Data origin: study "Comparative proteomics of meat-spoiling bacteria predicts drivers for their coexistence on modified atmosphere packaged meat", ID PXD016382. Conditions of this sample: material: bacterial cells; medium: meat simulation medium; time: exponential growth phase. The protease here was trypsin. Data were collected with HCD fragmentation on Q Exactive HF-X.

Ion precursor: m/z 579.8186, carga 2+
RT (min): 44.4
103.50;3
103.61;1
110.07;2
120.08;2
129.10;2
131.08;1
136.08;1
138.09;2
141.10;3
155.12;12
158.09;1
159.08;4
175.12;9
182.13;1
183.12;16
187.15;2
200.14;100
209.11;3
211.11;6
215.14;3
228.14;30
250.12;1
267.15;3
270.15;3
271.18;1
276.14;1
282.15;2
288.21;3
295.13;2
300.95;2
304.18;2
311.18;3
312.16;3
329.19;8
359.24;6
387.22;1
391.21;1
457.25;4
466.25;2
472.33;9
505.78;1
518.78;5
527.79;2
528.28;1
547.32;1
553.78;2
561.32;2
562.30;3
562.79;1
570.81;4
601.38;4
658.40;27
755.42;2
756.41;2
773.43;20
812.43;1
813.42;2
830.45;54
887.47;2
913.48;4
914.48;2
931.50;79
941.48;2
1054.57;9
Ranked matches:
- NLTGN(deam)GELALR [99%]
Formula: C48H83N15O18
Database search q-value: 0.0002
Protein match: Phosphopentomutase (deoB, A0A1D2KBN2)
Location: 354-364
Protein's organism: Brochothrix thermosphacta
Peak assignments: 131.08 is internal TG-28 | 158.09 is y1-17 | 159.08 is internal TG | 175.12 is y1 | 187.15 is internal LT-28 | 200.14 is a2 | 211.11 is b2-17 | 215.14 is internal LT | 228.14 is b2 | 271.18 is y2-17 | 288.21 is y2 | 311.18 is b3-18 | 312.16 is b3-17 | 329.19 is b3 | 359.24 is y3 | 387.22 is y7^2 | 457.25 is y9-18^2 | 466.25 is y9^2 | 472.33 is y4 | 570.81 is precursor-18^2 | 601.38 is y5 | 658.40 is y6 | 755.42 is y7-18 | 756.41 is y7-17 | 773.43 is y7 | 812.43 is y8-18 | 813.42 is y8-17 | 830.45 is y8 | 913.48 is y9-18 | 914.48 is y9-17 | 931.50 is y9